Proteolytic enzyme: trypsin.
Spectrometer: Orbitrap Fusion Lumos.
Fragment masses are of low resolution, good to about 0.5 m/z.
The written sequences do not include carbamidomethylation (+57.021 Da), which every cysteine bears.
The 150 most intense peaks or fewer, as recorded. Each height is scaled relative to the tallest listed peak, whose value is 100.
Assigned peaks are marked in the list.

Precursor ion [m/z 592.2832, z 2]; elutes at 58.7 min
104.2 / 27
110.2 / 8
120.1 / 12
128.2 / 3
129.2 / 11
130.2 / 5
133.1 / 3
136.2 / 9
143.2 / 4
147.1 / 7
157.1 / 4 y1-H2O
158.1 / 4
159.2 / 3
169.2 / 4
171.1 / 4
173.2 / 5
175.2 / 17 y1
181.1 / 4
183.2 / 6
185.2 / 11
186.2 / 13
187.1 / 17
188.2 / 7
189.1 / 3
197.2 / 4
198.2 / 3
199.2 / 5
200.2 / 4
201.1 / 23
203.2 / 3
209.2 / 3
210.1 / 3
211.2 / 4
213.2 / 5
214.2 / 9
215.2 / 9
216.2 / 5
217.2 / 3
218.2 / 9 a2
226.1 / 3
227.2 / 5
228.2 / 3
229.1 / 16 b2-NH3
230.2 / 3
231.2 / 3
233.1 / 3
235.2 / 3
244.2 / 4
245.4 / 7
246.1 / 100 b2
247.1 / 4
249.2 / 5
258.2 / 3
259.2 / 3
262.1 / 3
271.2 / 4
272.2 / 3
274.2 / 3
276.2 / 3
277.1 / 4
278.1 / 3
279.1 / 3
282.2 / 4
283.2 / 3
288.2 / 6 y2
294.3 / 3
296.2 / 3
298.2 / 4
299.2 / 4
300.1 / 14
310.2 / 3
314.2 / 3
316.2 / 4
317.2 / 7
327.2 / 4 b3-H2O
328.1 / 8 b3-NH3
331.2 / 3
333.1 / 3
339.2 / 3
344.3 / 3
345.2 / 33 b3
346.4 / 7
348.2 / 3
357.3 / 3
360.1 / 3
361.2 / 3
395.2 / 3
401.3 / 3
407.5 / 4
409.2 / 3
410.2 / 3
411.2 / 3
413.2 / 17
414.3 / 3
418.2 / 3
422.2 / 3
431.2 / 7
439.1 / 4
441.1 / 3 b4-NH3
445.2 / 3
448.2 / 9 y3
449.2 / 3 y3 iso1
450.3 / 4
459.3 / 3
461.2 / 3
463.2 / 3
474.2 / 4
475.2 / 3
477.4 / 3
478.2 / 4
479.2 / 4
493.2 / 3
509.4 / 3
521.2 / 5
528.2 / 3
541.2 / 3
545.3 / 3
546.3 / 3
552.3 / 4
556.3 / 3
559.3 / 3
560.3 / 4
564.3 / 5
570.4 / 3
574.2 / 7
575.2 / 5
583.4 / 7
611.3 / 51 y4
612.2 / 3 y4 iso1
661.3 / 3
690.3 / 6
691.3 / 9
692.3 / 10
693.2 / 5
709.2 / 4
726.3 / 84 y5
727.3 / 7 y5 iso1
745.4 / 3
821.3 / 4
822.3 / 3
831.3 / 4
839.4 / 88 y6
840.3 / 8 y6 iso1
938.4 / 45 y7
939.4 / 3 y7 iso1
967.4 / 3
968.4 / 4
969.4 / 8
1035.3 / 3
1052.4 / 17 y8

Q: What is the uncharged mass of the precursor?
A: From (m/z − 1.00728) × 2 we get 1182.552 Da.

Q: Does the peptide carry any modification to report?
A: Negative.

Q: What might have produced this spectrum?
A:
1. MNVIDYCLR, high, 99%

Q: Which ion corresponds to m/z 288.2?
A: At m/z 288.2 the ion is y2, which denotes the last 2 residues (LR), charge 1+.

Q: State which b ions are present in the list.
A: b2 and b3.